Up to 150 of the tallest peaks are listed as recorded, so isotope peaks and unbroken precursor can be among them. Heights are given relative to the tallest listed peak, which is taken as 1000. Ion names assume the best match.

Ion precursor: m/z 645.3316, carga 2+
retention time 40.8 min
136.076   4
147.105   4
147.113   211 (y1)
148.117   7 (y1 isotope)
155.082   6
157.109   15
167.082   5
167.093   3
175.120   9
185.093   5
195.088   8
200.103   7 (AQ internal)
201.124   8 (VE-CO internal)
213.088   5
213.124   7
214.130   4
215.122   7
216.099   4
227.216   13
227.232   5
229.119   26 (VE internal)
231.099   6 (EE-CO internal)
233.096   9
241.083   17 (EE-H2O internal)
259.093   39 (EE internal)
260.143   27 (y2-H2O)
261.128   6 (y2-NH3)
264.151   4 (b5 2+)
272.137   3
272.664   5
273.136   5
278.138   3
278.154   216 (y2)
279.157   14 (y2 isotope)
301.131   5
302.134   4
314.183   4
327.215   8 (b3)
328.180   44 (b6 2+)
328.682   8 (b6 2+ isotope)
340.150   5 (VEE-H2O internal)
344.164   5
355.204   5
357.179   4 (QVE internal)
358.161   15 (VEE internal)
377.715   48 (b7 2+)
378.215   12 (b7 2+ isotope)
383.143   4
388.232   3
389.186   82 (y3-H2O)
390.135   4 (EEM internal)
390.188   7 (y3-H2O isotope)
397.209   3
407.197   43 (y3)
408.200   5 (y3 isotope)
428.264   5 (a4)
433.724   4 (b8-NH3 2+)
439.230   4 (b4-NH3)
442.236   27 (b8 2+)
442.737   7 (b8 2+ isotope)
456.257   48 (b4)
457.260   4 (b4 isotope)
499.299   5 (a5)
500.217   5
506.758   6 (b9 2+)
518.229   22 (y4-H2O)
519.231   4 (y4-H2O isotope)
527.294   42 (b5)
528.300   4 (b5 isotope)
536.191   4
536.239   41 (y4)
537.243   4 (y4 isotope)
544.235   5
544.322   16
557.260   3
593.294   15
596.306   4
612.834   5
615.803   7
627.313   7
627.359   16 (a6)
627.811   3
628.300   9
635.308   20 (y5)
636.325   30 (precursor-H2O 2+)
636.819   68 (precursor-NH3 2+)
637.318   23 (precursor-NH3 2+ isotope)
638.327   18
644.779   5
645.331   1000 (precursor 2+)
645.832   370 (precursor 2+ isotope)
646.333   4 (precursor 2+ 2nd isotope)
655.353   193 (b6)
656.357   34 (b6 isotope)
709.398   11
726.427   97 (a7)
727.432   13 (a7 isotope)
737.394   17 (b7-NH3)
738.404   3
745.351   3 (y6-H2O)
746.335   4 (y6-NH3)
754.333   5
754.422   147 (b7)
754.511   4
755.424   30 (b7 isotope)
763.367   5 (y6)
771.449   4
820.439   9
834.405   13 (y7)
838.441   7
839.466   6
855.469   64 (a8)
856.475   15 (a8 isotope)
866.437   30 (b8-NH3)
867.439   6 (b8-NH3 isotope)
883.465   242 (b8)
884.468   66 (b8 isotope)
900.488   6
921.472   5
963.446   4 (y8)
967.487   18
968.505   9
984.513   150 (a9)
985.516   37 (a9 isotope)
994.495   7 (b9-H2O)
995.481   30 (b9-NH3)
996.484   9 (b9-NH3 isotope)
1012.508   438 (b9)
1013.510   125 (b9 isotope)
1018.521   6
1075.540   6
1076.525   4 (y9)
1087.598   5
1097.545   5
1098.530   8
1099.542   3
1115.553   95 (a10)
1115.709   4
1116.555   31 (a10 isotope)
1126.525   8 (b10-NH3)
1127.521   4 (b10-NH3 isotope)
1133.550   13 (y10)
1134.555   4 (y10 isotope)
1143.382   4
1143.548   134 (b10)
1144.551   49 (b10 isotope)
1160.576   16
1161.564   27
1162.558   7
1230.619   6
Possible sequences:
1. RGLEAQVEEMK - 0.99
Modifications: none
Monoisotopic mass: 1288.6445 Da
Mass error: +3.2 ppm
Explained intensity: 91%
Cleavages seen: 10 of 10
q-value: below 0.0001
Protein match: Myosin-11a isoform X1 (myh11a, A0A8M9QFE6)
Position in protein: 1542-1552
Protein's organism: Danio rerio
Residues whose order the peaks leave open: none

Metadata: The sample comes from Danio rerio. Protein cleavage by trypsin. For these spectra the fragmentation method was HCD.